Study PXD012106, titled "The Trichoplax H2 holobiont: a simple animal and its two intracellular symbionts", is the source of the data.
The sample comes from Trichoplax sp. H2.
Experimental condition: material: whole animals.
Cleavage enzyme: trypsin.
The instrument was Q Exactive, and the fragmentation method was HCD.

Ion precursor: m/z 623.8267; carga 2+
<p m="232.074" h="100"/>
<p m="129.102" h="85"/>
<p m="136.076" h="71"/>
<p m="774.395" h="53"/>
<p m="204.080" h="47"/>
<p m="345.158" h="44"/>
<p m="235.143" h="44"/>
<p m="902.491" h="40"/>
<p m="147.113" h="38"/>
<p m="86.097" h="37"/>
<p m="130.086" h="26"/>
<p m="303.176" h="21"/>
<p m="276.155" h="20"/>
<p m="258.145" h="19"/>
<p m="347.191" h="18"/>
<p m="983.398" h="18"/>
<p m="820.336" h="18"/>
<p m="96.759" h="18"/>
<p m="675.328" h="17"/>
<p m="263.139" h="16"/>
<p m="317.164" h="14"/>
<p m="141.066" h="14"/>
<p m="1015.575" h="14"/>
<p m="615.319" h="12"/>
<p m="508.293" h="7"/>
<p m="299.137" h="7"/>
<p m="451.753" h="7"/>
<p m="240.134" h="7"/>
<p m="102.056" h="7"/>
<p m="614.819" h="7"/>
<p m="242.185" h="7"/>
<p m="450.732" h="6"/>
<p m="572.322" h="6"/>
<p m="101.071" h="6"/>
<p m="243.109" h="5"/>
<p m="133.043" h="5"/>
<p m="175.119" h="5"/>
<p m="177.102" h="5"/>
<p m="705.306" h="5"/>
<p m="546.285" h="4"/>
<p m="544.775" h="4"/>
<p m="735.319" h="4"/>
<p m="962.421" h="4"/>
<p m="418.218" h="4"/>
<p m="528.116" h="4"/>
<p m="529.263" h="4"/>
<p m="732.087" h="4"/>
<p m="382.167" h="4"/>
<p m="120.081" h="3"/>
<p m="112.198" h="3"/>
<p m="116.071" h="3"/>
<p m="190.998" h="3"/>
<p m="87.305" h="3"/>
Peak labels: y1 at 147.113; y2 at 276.155; y3 at 347.191; y5 at 546.285; y6 at 675.328; y7 at 774.395; y8 at 902.491; y8(2+) at 451.753; y9 at 1015.575; y9(2+) at 508.293; b2 at 232.074; b3 at 345.158; b5 at 572.322; b8(2+) at 450.732; y1-H2O at 129.102; y1-NH3 at 130.086; y2-H2O at 258.145; y5-NH3 at 529.263; a1 at 133.043; a2 at 204.080; a3 at 317.164; prec-H2O(2+) at 614.819; prec-NH3(2+) at 615.319; internal IK at 242.185; L/I immonium at 86.097; Q immonium at 101.071; E immonium at 102.056
Sequence: C[Carbamidomethyl]AIKVEQAAEK (secure)
Mods: carbamidomethylation on C1 | Elemental formula: C52H91N15O18S | Monoisotopic mass: 1245.6387 Da | Precursor mass error: +0.1 ppm | Explained intensity: 69% | Bonds covered: 8 of 10 | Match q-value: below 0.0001 | Protein: AP complex subunit beta (TRIADDRAFT_57237, B3RYW3) | Protein positions: 377-387 | Observed mass: 1245.639 Da | Order not shown by the fragments: C1-A2, Q7-A8